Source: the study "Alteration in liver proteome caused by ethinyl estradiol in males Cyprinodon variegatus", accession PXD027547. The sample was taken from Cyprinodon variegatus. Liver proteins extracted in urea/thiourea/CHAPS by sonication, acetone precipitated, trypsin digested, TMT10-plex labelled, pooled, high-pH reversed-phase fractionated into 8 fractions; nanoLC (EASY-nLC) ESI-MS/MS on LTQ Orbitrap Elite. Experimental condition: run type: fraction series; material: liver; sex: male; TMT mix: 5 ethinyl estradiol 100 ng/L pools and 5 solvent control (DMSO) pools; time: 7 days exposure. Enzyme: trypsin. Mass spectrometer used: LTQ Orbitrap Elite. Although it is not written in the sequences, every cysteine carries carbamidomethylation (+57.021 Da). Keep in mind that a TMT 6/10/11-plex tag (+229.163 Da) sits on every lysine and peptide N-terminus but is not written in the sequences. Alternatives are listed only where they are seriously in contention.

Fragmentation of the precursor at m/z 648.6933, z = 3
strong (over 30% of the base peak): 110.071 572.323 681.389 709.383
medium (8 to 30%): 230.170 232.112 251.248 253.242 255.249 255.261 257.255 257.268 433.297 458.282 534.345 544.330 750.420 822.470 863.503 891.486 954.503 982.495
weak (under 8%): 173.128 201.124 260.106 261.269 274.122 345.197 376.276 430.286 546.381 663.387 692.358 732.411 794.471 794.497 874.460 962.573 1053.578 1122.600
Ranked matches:
#1 DLNHICVISETGK | confident
Calculated mass: 1943.0552 Da
Matched intensity: 77%
Backbone bonds with an ion: 12 of 12
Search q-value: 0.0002
Protein match: Hypoxanthine phosphoribosyltransferase (A0A3Q2G286)
Protein positions: 201-213
Organism: Cyprinodon variegatus
Explained peaks: imm. H = 110.071, IS-CO internal = 173.128, IS internal = 201.124, whole tag = 230.170, CV-CO internal = 232.112, CV internal = 260.106, IC internal = 274.122, b1 = 345.197, y1 = 376.276, a2 = 430.286, y2 = 433.297, b2 = 458.282, y3 = 534.345, a3 = 544.330, b3 = 572.323, y4 = 663.387, a4 = 681.389, b4-NH3 = 692.358, b4 = 709.383, y5-H2O = 732.411, y5 = 750.420, a5 = 794.471, b5 = 822.470, y6 = 863.503, a6 = 954.503, y7 = 962.573, b6 = 982.495, y8 = 1122.600